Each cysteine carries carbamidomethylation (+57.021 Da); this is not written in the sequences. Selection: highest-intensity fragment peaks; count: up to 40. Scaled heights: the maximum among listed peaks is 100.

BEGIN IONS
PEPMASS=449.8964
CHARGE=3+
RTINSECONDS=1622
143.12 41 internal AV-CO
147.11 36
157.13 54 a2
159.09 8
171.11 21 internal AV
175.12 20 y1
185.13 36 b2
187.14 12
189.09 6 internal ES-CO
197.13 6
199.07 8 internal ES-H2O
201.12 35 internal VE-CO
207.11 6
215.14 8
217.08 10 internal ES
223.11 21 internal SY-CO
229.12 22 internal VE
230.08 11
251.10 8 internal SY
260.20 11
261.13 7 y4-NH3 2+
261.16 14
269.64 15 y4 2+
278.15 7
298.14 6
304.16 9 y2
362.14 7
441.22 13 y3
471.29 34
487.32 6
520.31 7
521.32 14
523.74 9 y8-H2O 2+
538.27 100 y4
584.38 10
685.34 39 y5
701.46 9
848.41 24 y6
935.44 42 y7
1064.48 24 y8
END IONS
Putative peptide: LAVESYFPHER - 99%
Mods: none
Theoretical neutral mass: 1346.6619 Da
Error: +4.1 ppm
Explained intensity: 73%
Backbone bonds with an ion: 9 of 10
Stretches of unproven order: L1-A2

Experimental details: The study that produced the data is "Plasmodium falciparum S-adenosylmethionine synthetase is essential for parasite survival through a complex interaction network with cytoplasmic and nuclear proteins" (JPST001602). Experimental condition: organism: Plasmodium falciparum; strain: NF54; extract: streptavidin pull-down of biotinylated proteins; method: nanoLC-MS/MS Orbitrap Exploris 480 DDA positive mode. The peptides result from digestion with trypsin. Fragmentation was carried out by HCD.